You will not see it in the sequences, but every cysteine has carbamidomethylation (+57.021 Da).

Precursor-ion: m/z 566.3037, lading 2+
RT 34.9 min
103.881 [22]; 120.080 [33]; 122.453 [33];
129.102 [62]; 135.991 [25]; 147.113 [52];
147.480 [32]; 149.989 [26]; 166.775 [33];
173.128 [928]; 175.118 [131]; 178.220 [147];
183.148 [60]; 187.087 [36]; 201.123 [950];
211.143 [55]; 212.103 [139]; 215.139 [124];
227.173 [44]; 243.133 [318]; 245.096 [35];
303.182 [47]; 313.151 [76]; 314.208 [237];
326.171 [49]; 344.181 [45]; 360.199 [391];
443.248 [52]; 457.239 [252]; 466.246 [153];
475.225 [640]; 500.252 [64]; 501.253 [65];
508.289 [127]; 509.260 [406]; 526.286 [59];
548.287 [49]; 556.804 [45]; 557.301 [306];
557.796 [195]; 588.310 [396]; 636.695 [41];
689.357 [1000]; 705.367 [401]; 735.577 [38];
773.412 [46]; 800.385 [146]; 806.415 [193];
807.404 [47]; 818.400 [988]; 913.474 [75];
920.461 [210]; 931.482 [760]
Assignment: SLLETLN(+0.98)GQR
Estimated probability: 99%
Modifications: deamidation on N7 | Elemental formula: C47H82N14O18 | Error: -0.3 ppm | Matched intensity: 76% | Bond coverage: 7 of 9 | Order not fixed by the main ion series: S1-L2, G8-Q9
Assigned peaks: 175.118 = y1; 360.199 = y3; 475.225 = y4; 588.310 = y5; 689.357 = y6; 818.400 = y7; 931.482 = y8; 466.246 = y8++; 201.123 = b2; 314.208 = b3; 443.248 = b4; 800.385 = y7-H2O; 913.474 = y8-H2O; 457.239 = y8-H2O++; 526.286 = b5-H2O; 173.128 = a2; 557.301 = p-H2O++; 557.796 = p-NH3++; 215.139 = internal TL; 227.173 = internal LL; 243.133 = internal LE; 326.171 = internal LET-H2O; 344.181 = internal LET

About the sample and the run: The sample: run type: standard; material: synthetic tryptic peptide pool. Peptides were fragmented with HCD and the spectra were recorded on Orbitrap Fusion ETD. The peptides are synthetic standards.